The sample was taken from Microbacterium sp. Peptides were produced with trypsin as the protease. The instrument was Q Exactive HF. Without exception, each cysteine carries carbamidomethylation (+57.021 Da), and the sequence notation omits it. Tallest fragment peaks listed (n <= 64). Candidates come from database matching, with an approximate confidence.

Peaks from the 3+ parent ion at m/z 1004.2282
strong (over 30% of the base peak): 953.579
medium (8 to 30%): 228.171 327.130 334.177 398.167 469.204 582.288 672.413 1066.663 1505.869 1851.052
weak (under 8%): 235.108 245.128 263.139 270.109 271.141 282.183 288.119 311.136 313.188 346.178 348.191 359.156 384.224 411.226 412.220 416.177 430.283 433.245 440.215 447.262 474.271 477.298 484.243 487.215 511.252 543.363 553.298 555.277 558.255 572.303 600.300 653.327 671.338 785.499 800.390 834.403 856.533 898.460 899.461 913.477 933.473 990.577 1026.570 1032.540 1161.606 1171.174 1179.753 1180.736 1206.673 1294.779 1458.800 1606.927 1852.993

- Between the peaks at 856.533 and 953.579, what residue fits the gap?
  The distance between the peaks is 97.046, which fits the residue mass of proline (P), 97.053.

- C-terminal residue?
  The residue is arginine (R).

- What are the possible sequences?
  ASEAGALAYVVKPFTPNDLLPAIEIALAR [0.99]

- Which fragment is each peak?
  {"y(4)": 430.283, "y(5) +I": 543.363, "y(6) +E": 672.413, "y(7) +I": 785.499, "y(8) +A": 856.533, "y(9) +P": 953.579, "y(9) 2+": 477.298, "y(10) +L": 1066.663, "y(11) +L": 1179.753, "y(12) +D": 1294.779, "y(14) +PN": 1505.869, "y(15) +T": 1606.927, "y(17) +PF": 1851.052, "b(3) +ASE": 288.119, "b(4) +A": 359.156, "b(5) +G": 416.177, "b(6) +A": 487.215, "b(7) +L": 600.300, "b(8) +A": 671.338, "b(9) +Y": 834.403, "b(10) +V": 933.473, "b(11) +V": 1032.540, "b(3)-H2O": 270.109, "b(5)-H2O": 398.167, "b(6)-H2O": 469.204, "b(7)-H2O": 582.288, "b(8)-H2O": 653.327, "b(12)-NH3 2+": 572.303, "b(23)-NH3 2+": 1161.606, "VK internal": 228.171, "AY internal": 235.108, "PF internal": 245.128, "YV internal": 263.139, "LPA internal": 282.183, "AGAL internal": 313.188, "PND internal": 327.130, "AYV internal": 334.177, "PFT internal": 346.178, "LAY internal": 348.191, "PAIE internal": 411.226, "AYVV internal": 433.245, "PNDL internal": 440.215, "LAYV internal": 447.262, "KPFT internal": 474.271, "PNDLL internal": 553.298}

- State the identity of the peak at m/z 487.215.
  The m/z 487.215 peak is b(6), meaning the first 6 residues (ASEAGA), charge 1+.

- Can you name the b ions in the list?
  b3, b4, b5, b6, b7, b8, b9, b10 and b11.

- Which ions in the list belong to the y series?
  y4, y5, y6, y7, y8, y9, y10, y11, y12, y14, y15 and y17.

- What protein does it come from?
  Transcriptional regulatory protein PdtaR (NS220_00490, A0A147F1Q7, Microbacterium testaceum), residues 105 to 133; the same sequence is also encoded elsewhere (other genes: 3).